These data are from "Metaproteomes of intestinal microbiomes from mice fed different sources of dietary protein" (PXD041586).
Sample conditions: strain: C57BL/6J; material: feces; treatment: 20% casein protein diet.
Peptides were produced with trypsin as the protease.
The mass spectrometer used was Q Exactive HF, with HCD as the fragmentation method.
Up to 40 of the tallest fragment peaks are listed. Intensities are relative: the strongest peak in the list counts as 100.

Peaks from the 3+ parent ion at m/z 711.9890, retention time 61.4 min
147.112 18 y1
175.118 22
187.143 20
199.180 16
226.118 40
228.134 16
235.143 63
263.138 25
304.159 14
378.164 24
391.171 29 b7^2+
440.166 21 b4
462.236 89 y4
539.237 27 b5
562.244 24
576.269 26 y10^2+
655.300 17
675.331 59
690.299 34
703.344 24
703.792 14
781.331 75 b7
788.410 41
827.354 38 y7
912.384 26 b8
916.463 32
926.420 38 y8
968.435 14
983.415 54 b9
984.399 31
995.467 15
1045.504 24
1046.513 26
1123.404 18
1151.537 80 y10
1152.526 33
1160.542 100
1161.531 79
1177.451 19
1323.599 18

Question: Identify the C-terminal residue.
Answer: Lysine [K].

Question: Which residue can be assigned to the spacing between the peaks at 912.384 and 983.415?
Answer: Observed difference: 71.031. Matching residue: alanine (A). Residue mass: 71.037.

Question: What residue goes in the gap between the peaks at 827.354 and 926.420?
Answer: gap=99.066; residue=valine (V); residue mass=99.068

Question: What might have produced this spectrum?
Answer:
  HNGMVNQMAPQVSYDPSMK, secure

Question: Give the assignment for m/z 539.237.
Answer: At m/z 539.237: b5, corresponding to the first 5 residues (HNGMV), charge 1+.

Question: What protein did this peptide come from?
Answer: Sucrase-isomaltase, intestinal (Mgam, A0A571BF69, Mus musculus), residues 2680 to 2698.